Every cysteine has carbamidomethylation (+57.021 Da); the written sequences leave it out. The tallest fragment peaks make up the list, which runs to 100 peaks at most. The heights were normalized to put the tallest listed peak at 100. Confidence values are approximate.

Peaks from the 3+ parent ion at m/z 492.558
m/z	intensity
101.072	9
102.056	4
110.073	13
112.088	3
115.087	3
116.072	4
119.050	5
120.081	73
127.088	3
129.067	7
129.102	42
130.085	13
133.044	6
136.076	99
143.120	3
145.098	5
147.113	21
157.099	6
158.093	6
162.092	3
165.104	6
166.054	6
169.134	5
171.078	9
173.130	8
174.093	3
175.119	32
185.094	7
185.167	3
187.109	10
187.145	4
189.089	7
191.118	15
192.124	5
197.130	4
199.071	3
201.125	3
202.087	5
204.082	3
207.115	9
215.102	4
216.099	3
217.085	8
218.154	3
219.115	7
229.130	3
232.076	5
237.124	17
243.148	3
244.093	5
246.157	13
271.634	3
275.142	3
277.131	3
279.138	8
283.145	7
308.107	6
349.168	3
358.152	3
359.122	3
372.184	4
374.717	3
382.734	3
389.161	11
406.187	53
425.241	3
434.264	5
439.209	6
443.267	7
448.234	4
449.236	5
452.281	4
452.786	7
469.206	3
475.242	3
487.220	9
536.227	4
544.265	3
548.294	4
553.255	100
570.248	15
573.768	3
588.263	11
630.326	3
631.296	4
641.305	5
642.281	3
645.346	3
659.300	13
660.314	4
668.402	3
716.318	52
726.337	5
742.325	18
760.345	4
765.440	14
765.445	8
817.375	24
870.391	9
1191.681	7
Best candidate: KNEDTATYFCAR
Reliability: 99%
Modifications: only the fixed ones; Elemental formula: C62H94N18O22S; Calculated monoisotopic mass: 1474.6511 Da; Share of listed intensity explained: 56%; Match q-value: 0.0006; Observed mass: 1474.652 Da; Residues whose order the peaks leave open: K1-N2
Peak identities:
mz,ion
175.12,y1+
246.16,y2+
406.19,y3+
553.26,y4+
277.13,y4++
716.32,y5+
817.38,y6+
243.15,b2+
372.18,b3+
487.22,b4+
588.26,b5+
659.30,b6+
760.35,b7+
158.09,y1-NH3+
229.13,y2-NH3+
389.16,y3-NH3+
536.23,y4-NH3+
870.39,y7-H2O+
469.21,b4-H2O+
570.25,b5-H2O+
642.28,b6-NH3+
216.10,int(NE-CO)
232.08,int(CA)
244.09,int(NE)
308.11,int(FC)
359.12,int(NED)
102.06,E immonium
112.09,R-NH3 immonium
120.08,F immonium
133.04,C(cam) immonium
136.08,Y immonium

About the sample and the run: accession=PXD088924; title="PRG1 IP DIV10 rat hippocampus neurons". The sample was taken from Rattus norvegicus. Sample details: material: primary hippocampal neurons, immunoprecipitate; time: 10 days in vitro. Enzyme used for proteolysis: trypsin. Recorded on Q Exactive HF-X. Note that fragments of known charge are reported as if singly charged.